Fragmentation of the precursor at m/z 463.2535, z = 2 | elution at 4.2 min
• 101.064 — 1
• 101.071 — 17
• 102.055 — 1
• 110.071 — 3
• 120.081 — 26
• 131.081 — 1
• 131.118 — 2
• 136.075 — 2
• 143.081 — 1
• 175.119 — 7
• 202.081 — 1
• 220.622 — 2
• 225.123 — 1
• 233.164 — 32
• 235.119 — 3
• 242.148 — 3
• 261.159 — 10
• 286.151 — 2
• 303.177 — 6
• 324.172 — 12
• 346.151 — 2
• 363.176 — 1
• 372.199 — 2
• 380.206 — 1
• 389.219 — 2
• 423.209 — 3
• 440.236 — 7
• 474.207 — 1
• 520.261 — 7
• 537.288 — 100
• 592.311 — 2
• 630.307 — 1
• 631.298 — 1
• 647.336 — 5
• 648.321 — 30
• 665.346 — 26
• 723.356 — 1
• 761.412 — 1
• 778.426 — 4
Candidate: FLQPHQR
Confidence in the match: 99%
Close rivals: none found
Mods: none
Formula: C42H64N14O10
Mass error: -0.6 ppm
Intensity explained: 87%
Neutral mass: 924.492 Da
Peak identities:
101.071,Imm-Q
110.071,Imm-H
120.081,Imm-F
175.119,y1+
233.164,a2+
235.119,int PH
242.148,int LQ
261.159,b2+
286.151,y2-NH3+
303.177,y2+
363.176,int QPH
389.219,b3+
423.209,y3-NH3+
440.236,y3+
520.261,y4-NH3+
537.288,y4+
648.321,y5-NH3+
665.346,y5+
778.426,y6+

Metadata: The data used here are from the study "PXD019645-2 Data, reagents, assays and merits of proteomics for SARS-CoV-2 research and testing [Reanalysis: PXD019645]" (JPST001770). For digestion, trypsin was used. Measured on Orbitrap Fusion Lumos.